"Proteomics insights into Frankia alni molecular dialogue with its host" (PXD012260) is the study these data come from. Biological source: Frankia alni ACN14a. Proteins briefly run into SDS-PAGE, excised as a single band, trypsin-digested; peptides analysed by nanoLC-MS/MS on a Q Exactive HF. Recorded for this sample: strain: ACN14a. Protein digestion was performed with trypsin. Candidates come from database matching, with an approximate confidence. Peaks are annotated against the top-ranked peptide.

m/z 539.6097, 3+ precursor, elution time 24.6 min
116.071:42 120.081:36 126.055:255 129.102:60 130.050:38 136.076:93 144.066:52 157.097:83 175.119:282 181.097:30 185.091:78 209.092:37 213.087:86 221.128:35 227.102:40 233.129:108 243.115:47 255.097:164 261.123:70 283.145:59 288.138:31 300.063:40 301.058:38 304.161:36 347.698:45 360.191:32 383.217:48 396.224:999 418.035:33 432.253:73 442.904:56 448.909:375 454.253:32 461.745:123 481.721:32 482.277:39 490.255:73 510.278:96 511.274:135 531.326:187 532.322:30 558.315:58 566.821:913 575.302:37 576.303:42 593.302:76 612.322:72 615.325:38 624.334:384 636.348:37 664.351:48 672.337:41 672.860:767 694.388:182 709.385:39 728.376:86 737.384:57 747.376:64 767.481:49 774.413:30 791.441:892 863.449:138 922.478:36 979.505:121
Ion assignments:
ion	m/z
y(1)	175.119
y(3)	383.217
y(4)	454.253
y(5)	511.274
y(6)	612.322
y(9)	863.449
y(10)++	510.278
y(11)++	566.821
y(12)++	624.334
y(13)++	672.860
y(13)+++	448.909
y(14)++	737.384
b(1)	144.066
y(12)-H2O++	615.325
y(13)-NH3++	664.351
y(14)-H2O++	728.376
b(2)-H2O	255.097
a(1)	116.071
int PD-CO	185.091
int EP-H2O	209.092
int PD	213.087
int EP	227.102
int PDLRPG	636.348
Candidates, best first:
#1 (+42.01)-TEPDLRPGPTGAAHR | 99%
Modifications: acetylation on the N-terminus | Elemental formula: C68H109N23O23 | Theoretical neutral mass: 1615.8067 Da | Error: +0.4 ppm | Intensity explained: 47% | Cleavages seen: 11 of 14 | Taxon: Frankia alni | Measured neutral mass: 1615.807 Da | Order taken from the database: P7-P9, A13-H14